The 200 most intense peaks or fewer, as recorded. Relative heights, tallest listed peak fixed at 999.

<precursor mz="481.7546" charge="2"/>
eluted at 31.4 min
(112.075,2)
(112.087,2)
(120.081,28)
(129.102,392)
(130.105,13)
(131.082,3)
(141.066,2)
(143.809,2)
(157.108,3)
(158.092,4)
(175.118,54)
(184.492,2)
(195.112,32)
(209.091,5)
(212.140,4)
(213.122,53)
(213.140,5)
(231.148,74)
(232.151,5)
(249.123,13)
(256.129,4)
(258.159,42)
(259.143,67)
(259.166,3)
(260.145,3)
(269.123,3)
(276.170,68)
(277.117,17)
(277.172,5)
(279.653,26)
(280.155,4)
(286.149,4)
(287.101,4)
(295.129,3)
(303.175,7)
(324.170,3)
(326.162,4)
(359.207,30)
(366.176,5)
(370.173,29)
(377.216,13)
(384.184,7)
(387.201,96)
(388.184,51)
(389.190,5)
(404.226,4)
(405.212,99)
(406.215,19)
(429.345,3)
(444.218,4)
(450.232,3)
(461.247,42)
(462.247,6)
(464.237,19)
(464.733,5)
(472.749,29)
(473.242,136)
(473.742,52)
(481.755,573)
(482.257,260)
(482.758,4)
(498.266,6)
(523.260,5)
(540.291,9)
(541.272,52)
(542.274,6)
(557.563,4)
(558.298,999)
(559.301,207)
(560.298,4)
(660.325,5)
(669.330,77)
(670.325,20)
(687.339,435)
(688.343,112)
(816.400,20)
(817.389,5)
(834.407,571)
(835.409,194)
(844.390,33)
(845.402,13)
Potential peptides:
- KFEPGTQR (0.99)
Molecular formula: C42H67N13O13 | Matched intensity: 85% | Observed mass: 961.495 Da | Residues the ladder does not order: none
Annotation:
112.087 → Imm-R-NH3
120.081 → Imm-F
157.108 → y1-H2O
158.092 → y1-NH3
175.118 → y1
249.123 → internal FE-CO
256.129 → internal PGT
258.159 → b2-H2O
259.143 → b2-NH3
260.145 → b2-NH3 isotope
276.170 → b2
277.117 → internal FE
277.172 → b2 isotope
279.653 → y5 2+
280.155 → y5 2+ isotope
286.149 → y2-NH3
303.175 → y2
377.216 → a3
384.184 → internal PGTQ
387.201 → b3-H2O
388.184 → b3-NH3
389.190 → b3-NH3 isotope
404.226 → y3
405.212 → b3
406.215 → b3 isotope
444.218 → y4-NH3
461.247 → y4
462.247 → y4 isotope
472.749 → precursor-H2O 2+
473.242 → precursor-NH3 2+
473.742 → precursor-NH3 2+ isotope
481.755 → precursor 2+
482.257 → precursor 2+ isotope
482.758 → precursor 2+ 2nd isotope
540.291 → y5-H2O
541.272 → b5-H2O
542.274 → b5-H2O isotope
558.298 → y5
559.301 → y5 isotope
669.330 → y6-H2O
687.339 → y6
688.343 → y6 isotope
816.400 → y7-H2O
817.389 → y7-NH3
834.407 → y7
835.409 → y7 isotope

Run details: The origin of the sample is Homo sapiens. Protease used: trypsin. Fragmented by HCD.